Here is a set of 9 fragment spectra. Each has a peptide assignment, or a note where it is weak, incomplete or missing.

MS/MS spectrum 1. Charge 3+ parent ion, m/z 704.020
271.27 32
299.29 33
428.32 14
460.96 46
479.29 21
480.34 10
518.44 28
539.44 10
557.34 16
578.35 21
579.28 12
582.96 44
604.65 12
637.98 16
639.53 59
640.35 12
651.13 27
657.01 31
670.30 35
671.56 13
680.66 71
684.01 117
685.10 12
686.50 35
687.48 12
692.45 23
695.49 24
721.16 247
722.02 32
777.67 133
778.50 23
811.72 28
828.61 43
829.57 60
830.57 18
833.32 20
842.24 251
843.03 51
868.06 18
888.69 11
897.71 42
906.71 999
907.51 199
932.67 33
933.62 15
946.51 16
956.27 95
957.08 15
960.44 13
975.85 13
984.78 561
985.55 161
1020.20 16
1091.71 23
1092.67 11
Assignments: 460.96 = y7++, 518.44 = y8++ +D, 582.96 = y9++ +E, 639.53 = y10++ +I, 721.16 = y11++ +Y, 777.67 = y12++ +I, 842.24 = y13++ +E, 906.71 = y14++ +E, 956.27 = y15++ +V, 984.78 = y16++ +G, 299.29 = b4, 670.30 = b7 +EEI
Call: AAGVEEIYIEDLREEFAR - 0.99
Modified residues: none | Calculated mass: 2109.0378 Da

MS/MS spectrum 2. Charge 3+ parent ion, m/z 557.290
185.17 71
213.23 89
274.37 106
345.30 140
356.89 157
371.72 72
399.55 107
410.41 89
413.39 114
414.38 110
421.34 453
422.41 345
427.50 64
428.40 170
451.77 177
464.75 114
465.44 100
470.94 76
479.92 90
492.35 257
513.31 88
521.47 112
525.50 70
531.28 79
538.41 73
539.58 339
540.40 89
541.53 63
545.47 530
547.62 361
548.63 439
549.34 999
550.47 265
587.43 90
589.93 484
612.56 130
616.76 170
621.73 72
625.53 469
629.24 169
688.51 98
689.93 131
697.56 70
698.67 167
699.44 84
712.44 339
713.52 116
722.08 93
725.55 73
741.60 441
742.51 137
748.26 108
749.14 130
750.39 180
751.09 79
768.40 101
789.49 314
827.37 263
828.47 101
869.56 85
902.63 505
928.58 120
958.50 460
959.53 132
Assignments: 274.37 = y2 +VR, 421.34 = y3 +F, 492.35 = y4 +A, 549.34 = y5 +G, 712.44 = y6 +Y, 356.89 = y6++, 827.37 = y7 +D, 928.58 = y8 +T, 464.75 = y8++, 521.47 = y9++ +L, 621.73 = y11++ +SN, 722.08 = y13++ +TV, 750.39 = y14++ +G, 428.40 = b5, 629.24 = b7 +SN, 371.72 = b8++ +L, 958.50 = b10 +TD, 479.92 = b10++, 589.93 = b12++ +YG, 625.53 = b13++ +A, 531.28 = y5-H2O, 413.39 = b9-H2O++, 470.94 = b10-H2O++, 689.93 = b14-H2O++, 550.47 = y5 isotope, 713.52 = y6 isotope, 828.47 = y7 isotope, 959.53 = b10 isotope
Call: VAGTVSNLTDYGAFVR - 0.99
Modified residues: none | Calculated mass: 1668.8471 Da

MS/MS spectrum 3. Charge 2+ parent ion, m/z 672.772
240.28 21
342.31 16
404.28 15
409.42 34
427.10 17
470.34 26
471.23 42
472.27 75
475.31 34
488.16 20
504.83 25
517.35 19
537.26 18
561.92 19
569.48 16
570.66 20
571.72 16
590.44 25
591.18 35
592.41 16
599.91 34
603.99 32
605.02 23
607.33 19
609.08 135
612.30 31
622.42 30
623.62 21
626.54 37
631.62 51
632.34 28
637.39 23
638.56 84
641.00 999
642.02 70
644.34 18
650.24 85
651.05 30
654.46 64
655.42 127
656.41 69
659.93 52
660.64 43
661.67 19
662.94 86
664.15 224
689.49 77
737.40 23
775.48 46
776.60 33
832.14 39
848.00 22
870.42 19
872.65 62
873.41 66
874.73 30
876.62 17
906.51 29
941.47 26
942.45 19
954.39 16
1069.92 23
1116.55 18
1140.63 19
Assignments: 475.31 = y4, 612.30 = y5 +H, 775.48 = y6 +Y, 906.51 = y7 +M, 941.47 = b8, 942.45 = b8 isotope
Call: GM[+15.9949]SM[+15.9949]MYHAQEK - 0.70 or GM[+15.9949]SMM[+15.9949]YHAQEK - 0.10 or GMSM[+15.9949]M[+15.9949]YHAQEK - 0.05
The peaks do not settle the modification site.

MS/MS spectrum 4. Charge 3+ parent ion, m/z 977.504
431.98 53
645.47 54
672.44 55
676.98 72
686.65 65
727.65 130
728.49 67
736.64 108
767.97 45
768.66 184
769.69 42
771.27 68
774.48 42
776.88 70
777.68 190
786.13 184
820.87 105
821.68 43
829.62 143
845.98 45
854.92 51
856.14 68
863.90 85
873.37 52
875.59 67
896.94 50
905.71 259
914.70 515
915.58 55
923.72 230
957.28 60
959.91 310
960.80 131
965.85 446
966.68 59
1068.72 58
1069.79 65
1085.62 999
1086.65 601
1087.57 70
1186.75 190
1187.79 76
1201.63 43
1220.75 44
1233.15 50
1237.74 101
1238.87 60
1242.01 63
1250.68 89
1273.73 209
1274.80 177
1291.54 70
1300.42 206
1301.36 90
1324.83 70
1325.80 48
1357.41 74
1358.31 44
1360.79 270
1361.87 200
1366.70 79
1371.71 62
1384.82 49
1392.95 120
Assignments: 645.47 = y6, 774.48 = y7 +E, 875.59 = y8 +T, 1085.62 = y10 +PL, 1186.75 = y11 +T, 1273.73 = y12 +S, 1360.79 = y13 +S, 736.64 = b16++, 786.13 = b17++ +V, 829.62 = b18++ +S, 923.72 = b20++ +ST, 1250.68 = b26++, 1300.42 = b27++ +V, 727.65 = b16-H2O++, 863.90 = b19-H2O++, 914.70 = b20-H2O++ or y19-NH3++, 1392.95 = b29++ or y29-H2O++, 1187.79 = y11 isotope, 1274.80 = y12 isotope, 1361.87 = y13 isotope
Call: QAGITDDGKAEAGGVTVSSTPLTETIVNAK - 0.99
Modified residues: none | Calculated mass: 2929.4880 Da

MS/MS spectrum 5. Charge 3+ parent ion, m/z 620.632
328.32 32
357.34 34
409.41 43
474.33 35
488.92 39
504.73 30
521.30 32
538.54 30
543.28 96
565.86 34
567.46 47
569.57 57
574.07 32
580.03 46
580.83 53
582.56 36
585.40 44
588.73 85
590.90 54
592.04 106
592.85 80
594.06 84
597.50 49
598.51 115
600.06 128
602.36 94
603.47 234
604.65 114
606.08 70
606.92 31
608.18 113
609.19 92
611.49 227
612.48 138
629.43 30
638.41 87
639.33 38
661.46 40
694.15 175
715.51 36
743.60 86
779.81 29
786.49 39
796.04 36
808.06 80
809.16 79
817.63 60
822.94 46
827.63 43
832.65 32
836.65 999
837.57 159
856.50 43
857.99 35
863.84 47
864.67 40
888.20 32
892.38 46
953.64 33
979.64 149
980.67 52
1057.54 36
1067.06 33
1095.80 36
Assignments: 638.41 = y6, 543.28 = y10++, 600.06 = y11++ +I, 694.15 = y13++ +MG, 743.60 = y14++ +V, 808.06 = y15++ +E, 836.65 = y16++ +G, 474.33 = b5, 639.33 = y6 isotope
Call: STGEVMGIGKDFASAFDK - 0.99
Modified residues: none | Calculated mass: 1858.8771 Da

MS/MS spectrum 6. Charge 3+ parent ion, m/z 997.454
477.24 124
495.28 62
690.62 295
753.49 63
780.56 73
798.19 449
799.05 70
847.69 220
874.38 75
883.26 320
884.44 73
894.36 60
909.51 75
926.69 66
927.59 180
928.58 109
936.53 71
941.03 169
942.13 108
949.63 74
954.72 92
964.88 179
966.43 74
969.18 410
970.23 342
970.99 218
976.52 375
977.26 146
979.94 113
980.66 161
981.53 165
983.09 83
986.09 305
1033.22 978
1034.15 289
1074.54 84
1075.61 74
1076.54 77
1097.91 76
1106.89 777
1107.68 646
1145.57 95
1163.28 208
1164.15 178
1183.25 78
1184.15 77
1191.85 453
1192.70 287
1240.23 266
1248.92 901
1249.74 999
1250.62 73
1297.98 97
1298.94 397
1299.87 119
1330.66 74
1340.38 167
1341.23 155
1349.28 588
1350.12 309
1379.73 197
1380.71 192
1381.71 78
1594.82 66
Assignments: 753.49 = y7, 927.59 = y9 +SS, 1074.54 = y10 +F, 1145.57 = y11 +A, 1379.73 = y13 +PH, 690.62 = y13++, 1594.82 = y16 +GGT, 798.19 = y16++, 847.69 = y17++ +V, 883.26 = y18++ +A, 969.18 = y20++ +GD, 1033.22 = y22++ +GA, 1106.89 = y23++ +F, 1163.28 = y24++ +L, 1248.92 = y26++ +NG, 1297.98 = y27++ +V, 495.28 = b4, 477.24 = b4-H2O, 966.43 = b9-NH3, 1191.85 = y25++ or b25++, 928.58 = y9 isotope, 1380.71 = y13 isotope
Call: M[+15.9949]M[+15.9949]TVNGLFGAGDAVGGTPHAFSSGSFTEGR - 0.99
Modified residues: oxidation on M1 and oxidation on M2 | Calculated mass: 2989.3335 Da

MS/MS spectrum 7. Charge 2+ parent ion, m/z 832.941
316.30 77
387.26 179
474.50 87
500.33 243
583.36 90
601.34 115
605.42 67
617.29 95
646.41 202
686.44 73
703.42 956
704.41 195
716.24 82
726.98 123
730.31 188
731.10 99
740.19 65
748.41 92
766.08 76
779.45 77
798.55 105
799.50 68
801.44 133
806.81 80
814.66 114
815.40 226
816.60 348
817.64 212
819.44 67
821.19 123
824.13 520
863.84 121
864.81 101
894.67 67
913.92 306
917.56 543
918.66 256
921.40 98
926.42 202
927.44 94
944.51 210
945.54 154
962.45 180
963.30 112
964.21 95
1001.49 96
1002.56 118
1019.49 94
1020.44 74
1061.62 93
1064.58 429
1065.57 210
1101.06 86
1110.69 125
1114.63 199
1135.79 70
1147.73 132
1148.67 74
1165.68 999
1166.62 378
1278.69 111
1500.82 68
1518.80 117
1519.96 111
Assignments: 474.50 = y4, 646.41 = y6 +DG, 703.42 = y7 +G, 816.60 = y8 +L, 917.56 = y9 +T, 1064.58 = y10 +F, 1165.68 = y11 +T, 1278.69 = y12 +I, 740.19 = y14++ +EA, 316.30 = b3 +ADE, 387.26 = b4 +A, 500.33 = b5 +I, 601.34 = b6 +T, 748.41 = b7 +F, 962.45 = b9 +TL, 1019.49 = b10 +G, 1518.80 = b15, 686.44 = y7-NH3, 798.55 = y8-H2O, 1147.73 = y11-H2O, 730.31 = b7-H2O, 944.51 = b9-H2O, 1001.49 = b10-H2O, 1500.82 = b15-H2O, 583.36 = b6-H2O or y11++, 824.13 = prec-H2O++, 704.41 = y7 isotope, 817.64 = y8 isotope, 918.66 = y9 isotope, 945.54 = b9-H2O isotope, 963.30 = b9 isotope, 1020.44 = b10 isotope, 1065.57 = y10 isotope, 1166.62 = y11 isotope, 1519.96 = b15 isotope
Call: ADEAITFTLGDGTILK - 0.99
Modified residues: none | Calculated mass: 1663.8669 Da

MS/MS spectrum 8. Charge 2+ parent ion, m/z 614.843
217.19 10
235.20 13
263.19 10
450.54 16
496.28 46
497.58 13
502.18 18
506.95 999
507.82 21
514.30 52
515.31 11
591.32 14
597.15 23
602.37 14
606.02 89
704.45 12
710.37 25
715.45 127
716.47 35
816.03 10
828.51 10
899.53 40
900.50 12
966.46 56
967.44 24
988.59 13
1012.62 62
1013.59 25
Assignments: 715.45 = y7, 1012.62 = y10 +PSL, 506.95 = y10++, 496.28 = b5-H2O, 606.02 = prec-H2O++, 716.47 = y7 isotope, 1013.59 = y10 isotope
Call: SEPSLPSGLTIK - 0.90
Modified residues: none | Calculated mass: 1227.6711 Da

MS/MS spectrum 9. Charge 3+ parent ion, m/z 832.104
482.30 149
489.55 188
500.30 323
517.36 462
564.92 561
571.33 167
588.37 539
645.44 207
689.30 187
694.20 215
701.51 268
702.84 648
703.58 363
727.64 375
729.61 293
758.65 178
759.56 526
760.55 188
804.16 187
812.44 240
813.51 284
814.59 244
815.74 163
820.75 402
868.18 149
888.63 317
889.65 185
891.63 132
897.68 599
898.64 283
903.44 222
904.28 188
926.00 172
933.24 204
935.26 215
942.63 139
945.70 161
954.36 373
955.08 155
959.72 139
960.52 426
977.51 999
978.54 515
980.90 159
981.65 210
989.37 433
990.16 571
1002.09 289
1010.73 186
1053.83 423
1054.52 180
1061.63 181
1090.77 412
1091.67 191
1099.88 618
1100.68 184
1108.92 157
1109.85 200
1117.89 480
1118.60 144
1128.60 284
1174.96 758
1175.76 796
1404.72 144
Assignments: 517.36 = y4, 588.37 = y5 +A, 701.51 = y6 +I, 977.51 = y8 +FE, 489.55 = y8++, 1090.77 = y9 +I, 804.16 = y14++, 868.18 = y15++ +K, 903.44 = y16++ +A, 1010.73 = y18++ +TI, 689.30 = b6, 888.63 = b8 +AK, 1404.72 = b13, 702.84 = b13++, 759.56 = b14++ +I, 897.68 = b16++ +FE, 954.36 = b17++ +I, 989.37 = b18++ +A, 1053.83 = b19++ +Q, 1174.96 = b21++ +QN, 571.33 = y5-NH3, 812.44 = y7-H2O, 813.51 = y7-NH3, 1117.89 = y20++ or b20++, 889.65 = b8 isotope, 978.54 = y8 isotope, 1091.67 = y9 isotope
Call: MELTTIAKPYANAIFEIAQQNK - 0.99
Modified residues: none | Calculated mass: 2493.2937 Da

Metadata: Organisms in this study: Bathymodiolus thermophilus and Bathymodiolus azoricus. Sample conditions: material: gill tissue. The protein sample was treated with trypsin for digestion. Fragment m/z values are accurate only to about 0.5.